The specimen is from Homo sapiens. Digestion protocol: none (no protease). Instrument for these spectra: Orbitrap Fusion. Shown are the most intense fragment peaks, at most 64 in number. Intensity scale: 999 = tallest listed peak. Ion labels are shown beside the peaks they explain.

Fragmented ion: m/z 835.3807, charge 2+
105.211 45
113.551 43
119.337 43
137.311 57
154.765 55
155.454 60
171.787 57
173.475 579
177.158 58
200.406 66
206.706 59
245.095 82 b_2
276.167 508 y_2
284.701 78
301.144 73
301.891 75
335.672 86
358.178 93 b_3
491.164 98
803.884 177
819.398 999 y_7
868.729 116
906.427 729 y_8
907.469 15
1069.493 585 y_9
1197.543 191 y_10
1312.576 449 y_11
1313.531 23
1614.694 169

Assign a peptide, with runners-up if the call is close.
M(ox)PLDQYSPSFPDTR
Posterior probability: 0.99